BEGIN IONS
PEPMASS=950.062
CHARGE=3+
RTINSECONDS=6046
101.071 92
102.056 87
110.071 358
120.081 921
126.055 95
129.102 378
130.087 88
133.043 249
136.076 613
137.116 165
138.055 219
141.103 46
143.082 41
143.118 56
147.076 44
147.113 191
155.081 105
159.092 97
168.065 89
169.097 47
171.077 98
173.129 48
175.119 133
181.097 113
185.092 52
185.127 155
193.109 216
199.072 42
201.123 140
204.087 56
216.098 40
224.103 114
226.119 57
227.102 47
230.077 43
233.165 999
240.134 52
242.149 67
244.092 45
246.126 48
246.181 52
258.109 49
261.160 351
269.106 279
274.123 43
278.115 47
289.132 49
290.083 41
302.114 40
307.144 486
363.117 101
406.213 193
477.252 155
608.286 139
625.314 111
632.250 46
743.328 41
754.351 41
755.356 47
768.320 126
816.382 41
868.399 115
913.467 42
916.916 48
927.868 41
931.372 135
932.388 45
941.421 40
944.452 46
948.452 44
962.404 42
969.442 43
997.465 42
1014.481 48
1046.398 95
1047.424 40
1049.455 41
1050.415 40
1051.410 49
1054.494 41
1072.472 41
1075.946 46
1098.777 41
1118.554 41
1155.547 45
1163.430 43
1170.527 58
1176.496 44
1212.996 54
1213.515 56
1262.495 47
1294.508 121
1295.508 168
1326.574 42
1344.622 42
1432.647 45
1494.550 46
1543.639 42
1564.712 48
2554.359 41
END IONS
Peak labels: 147.113 is y1 +K, 307.144 is y2 +C[Carbamidomethyl], 406.213 is y3 +V, 477.252 is y4 +A, 608.286 is y5 +M, 768.320 is y6 +C[Carbamidomethyl], 931.372 is y7 +Y, 1046.398 is y8 +D, 1262.495 is y10 +SE, 1047.424 is y17^2, 1075.946 is y18^2 +G, 1212.996 is y21^2 +GGC[Carbamidomethyl], 1294.508 is y22^2 +Y, 261.160 is b2 +FI, 129.102 is y1-H2O, 130.087 is y1-NH3, 289.132 is y2-H2O, 233.165 is a2, 278.115 is int YGG, 363.117 is int C[Carbamidomethyl]MA, 102.056 is imm(E), 120.081 is imm(F), 133.043 is imm(C(cam)), 136.076 is imm(Y)
Top candidate: FIYGGC[Carbamidomethyl]GGNRNNFESEDYC[Carbamidomethyl]MAVC[Carbamidomethyl]K [99%]
Modified residues: carbamidomethylation on C6, carbamidomethylation on C19 and carbamidomethylation on C23; Molecular formula: C119H174N34O40S4; Calculated mass: 2847.1509 Da; Share of listed intensity explained: 51%; Bonds covered: 13 of 23; Protein: Amyloid beta precursor like protein 2 (APLP2, Q06481)

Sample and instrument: The sample is from Homo sapiens. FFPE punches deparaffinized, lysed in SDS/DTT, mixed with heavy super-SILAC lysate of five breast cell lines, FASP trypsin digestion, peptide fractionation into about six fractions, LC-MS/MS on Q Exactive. Experimental condition: material: breast tumour tissue (FFPE) spiked with super-SILAC mix. The digestion used trypsin. Fragmentation type: HCD.